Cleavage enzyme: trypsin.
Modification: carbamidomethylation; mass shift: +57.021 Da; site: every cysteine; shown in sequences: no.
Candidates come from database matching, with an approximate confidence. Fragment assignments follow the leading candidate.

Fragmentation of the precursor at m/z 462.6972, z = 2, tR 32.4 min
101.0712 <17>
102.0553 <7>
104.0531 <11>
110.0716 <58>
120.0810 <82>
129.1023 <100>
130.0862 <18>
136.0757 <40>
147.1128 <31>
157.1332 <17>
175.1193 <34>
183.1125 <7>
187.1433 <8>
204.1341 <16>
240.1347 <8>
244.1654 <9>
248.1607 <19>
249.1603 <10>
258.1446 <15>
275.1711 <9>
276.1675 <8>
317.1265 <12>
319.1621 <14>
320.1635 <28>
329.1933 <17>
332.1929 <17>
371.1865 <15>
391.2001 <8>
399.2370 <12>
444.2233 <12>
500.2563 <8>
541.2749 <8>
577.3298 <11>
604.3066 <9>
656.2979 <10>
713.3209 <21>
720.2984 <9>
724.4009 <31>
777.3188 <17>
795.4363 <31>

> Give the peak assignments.
175.12 is y1, 329.19 is y3, 720.30 is y6, 777.32 is y7, 541.27 is y5-CH4SO, 656.30 is y6-CH4SO, 713.32 is y7-CH4SO, 102.06 is immonium E, 104.05 is immonium M, 120.08 is immonium F

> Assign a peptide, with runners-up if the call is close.
FGDEM(+15.99)PGR [very strong]

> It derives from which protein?
Voltage-dependent P/Q-type calcium channel subunit alpha-1A (Cacna1a, P97445), residues 4 to 11 (other genes whose proteins hold it: 1).

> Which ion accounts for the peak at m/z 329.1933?
Peak at m/z 329.1933, assigned y3: the last 3 residues (PGR), charge 1+.